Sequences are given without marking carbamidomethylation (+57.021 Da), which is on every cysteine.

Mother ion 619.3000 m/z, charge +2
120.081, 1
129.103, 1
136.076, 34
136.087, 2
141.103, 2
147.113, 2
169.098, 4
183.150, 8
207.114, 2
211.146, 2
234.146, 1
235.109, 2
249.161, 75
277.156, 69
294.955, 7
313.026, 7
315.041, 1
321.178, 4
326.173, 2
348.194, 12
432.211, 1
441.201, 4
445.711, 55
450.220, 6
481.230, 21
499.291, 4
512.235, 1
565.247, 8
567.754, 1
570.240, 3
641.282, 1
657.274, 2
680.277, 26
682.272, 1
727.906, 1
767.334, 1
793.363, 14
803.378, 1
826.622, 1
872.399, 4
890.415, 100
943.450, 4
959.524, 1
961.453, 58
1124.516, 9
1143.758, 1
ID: LYAPIDDESSK, fairly confident
Chemical formula: C54H84N12O21 | Calculated mass: 1236.5874 Da | Matched intensity: 94% | Bond coverage: 10 of 10 | Protein match: Dynein axonemal assembly factor 4 (DNAAF4, Q8WXU2) | Protein's organism: Homo sapiens
Ions assigned: 147.113 [y1]; 234.146 [y2]; 321.178 [y3]; 450.220 [y4]; 565.247 [y5]; 680.277 [y6]; 793.363 [y7]; 890.415 [y8]; 445.711 [y8(2+)]; 961.453 [y9]; 481.230 [y9(2+)]; 1124.516 [y10]; 277.156 [b2]; 348.194 [b3]; 129.103 [y1-H2O]; 432.211 [y4-H2O]; 872.399 [y8-H2O]; 943.450 [y9-H2O]; 249.161 [a2]; 141.103 [int. AP-CO]; 169.098 [int. AP]; 183.150 [int. PI-CO]; 207.114 [int. YA-CO]; 211.146 [int. PI]; 235.109 [int. YA]; 326.173 [int. PID]; 441.201 [int. PIDD]; 570.240 [int. PIDDE]; 657.274 [int. PIDDES]; 136.076 [immonium Y]

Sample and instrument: Derived from Homo sapiens. Fragmentation by HCD.